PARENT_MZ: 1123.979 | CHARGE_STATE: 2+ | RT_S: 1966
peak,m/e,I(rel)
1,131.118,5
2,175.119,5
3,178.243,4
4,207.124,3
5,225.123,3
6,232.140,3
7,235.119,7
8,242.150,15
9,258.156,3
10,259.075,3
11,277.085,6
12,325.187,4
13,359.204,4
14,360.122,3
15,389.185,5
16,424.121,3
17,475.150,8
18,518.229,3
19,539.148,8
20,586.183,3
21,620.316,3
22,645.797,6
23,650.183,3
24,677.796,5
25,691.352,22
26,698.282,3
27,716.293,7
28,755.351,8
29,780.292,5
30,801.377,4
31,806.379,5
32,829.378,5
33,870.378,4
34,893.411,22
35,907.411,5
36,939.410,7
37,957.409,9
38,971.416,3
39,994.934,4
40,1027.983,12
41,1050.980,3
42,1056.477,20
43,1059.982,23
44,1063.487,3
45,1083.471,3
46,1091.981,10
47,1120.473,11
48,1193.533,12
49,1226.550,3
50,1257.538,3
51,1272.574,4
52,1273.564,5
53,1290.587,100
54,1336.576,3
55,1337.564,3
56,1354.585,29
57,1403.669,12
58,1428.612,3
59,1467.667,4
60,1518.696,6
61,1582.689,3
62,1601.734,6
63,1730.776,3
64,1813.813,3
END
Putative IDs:
- LQMEM(+31.99)DLPHYSDANFTM(+15.99)R - more likely than not, 65%
- LQM(+31.99)EMDLPHYSDANFTM(+15.99)R - less likely, 25%
The fragments leave the site open.
Explained peaks under the best match: 175.119: y1, 755.351: y6, 870.378: y7, 957.409: y8, 1120.473: y9, 1257.538: y10, 1354.585: y11, 677.796: y11²⁺, 1467.667: y12, 1582.689: y13, 242.150: b2, 780.292: b6, 258.156: y2-CH4SO, 359.204: y3-CH4SO, 620.316: y5-CH4SO, 691.352: y6-CH4SO, 806.379: y7-CH4SO, 893.411: y8-CH4SO, 1056.477: y9-CH4SO, 1193.533: y10-CH4SO, 1290.587: y11-CH4SO, 1336.576: y11-H2O, 1337.564: y11-NH3, 645.797: y11-CH4SO²⁺, 1403.669: y12-CH4SO, 1518.696: y13-CH4SO, 225.123: b2-NH3, 1091.981: p-CH4SO²⁺, 424.121: MEM(+31.99) internal, 539.148: MEM(+31.99)D internal

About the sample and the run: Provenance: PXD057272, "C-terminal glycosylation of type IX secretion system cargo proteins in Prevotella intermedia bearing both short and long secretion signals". Origin (species): Prevotella intermedia ATCC 25611 = DSM 20706. Conditions of this sample: strain: ATCC 25611; medium: brain-heart infusion and tryptic soy broth with hemin, vitamin K and cysteine; time: 24 h growth. The peptides come from proteins digested with trypsin. The instrument was Orbitrap Fusion Lumos.